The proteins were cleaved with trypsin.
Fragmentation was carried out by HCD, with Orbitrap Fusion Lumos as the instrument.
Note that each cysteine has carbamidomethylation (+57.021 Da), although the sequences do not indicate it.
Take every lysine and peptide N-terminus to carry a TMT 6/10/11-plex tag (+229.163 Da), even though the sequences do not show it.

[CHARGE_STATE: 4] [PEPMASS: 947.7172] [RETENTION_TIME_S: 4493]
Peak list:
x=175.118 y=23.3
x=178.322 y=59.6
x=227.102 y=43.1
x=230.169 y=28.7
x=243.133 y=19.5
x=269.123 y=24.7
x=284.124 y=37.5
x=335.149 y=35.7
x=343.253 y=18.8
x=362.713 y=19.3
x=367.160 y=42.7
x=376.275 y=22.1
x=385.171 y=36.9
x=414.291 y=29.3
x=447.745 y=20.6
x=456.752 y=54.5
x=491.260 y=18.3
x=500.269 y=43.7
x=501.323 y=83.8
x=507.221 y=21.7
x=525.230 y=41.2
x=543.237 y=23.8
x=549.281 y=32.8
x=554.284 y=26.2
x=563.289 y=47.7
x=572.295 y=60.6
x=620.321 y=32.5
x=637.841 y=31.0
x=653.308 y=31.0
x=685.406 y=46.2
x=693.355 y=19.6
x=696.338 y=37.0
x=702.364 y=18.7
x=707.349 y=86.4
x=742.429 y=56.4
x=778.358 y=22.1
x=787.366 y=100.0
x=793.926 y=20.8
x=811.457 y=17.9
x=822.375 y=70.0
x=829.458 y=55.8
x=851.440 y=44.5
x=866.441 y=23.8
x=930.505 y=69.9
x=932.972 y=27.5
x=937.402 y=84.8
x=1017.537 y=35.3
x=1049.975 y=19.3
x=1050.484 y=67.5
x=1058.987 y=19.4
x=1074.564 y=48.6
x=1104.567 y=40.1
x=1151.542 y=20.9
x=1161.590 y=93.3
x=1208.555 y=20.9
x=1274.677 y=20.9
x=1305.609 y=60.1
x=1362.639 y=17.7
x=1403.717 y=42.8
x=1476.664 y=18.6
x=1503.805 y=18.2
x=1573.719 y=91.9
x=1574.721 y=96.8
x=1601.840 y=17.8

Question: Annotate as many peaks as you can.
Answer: 175.118 = y1; 335.149 = y2; 549.281 = y4; 620.321 = y5; 707.349 = y6; 822.375 = y7; 937.402 = y8; 1050.484 = y9; 1151.542 = y10; 1208.555 = y11; 1305.609 = y12; 653.308 = y12++; 1362.639 = y13; 1476.664 = y15; 1573.719 = y16; 787.366 = y16++; 343.253 = b1; 414.291 = b2; 501.323 = b3; 685.406 = b5; 742.429 = b6; 829.458 = b7; 930.505 = b8; 1017.537 = b9; 1104.567 = b10; 1161.590 = b11; 1274.677 = b12; 1403.717 = b13; 1601.840 = b15; 778.358 = y16-H2O++; 1049.975 = y22-NH3++; 811.457 = b7-H2O; 227.102 = PE internal; 243.133 = LE internal; 269.123 = PGGG internal; 284.124 = PEG internal; 385.171 = PEGT internal; 543.237 = PEGTSA internal; 230.169 = whole tag; 1574.721 = y16 13C

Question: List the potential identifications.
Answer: LASPSGSTSSGLEVVAPEGTSAPGGGPGTLDDSATICR, confident

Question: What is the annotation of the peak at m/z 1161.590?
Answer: m/z 1161.590 = b11; the first 11 residues (LASPSGSTSSG), charge 1+.

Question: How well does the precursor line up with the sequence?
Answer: A theoretical m/z of 947.7178 puts the error at -0.6 ppm.

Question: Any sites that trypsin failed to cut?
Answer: Missed cleavages: none.